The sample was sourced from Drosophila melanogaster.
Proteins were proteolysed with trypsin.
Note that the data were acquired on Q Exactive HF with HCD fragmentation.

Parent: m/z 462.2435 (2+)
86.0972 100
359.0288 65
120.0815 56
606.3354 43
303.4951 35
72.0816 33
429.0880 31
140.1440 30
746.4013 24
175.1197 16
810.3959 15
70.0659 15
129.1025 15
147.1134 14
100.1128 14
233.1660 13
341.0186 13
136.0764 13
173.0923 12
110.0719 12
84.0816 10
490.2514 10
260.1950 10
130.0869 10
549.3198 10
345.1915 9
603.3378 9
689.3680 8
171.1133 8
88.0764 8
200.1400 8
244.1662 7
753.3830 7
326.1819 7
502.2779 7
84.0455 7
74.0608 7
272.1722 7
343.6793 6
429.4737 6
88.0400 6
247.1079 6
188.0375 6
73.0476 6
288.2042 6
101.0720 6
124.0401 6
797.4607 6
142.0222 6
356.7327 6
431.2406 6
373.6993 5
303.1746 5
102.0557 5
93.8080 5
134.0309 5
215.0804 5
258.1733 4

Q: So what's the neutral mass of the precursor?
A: By the relation M = (m/z − 1.00728) × 2, M is 922.472 Da.

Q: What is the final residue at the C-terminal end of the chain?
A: Arginine (R)

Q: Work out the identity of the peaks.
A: y1 at 175.12, y2 at 288.20, y4 at 549.32, y5 at 606.34, y7 at 810.40, b2 at 171.11, y7-CH4SO at 746.40, immonium L/I at 86.10, immonium F at 120.08

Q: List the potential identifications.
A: LGM(ox)GFNLR
Conf.: 99%

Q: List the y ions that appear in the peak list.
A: y1, y2, y4, y5 and y7.

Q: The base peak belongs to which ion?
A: The peak at m/z 86.0972 comes from immonium L/I, that is, the immonium ion of leucine or isoleucine.

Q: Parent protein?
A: ADP-ribosylation factor GTPase activating protein 3, isoform H (ArfGAP3, A8JNX0), residues 312 to 319.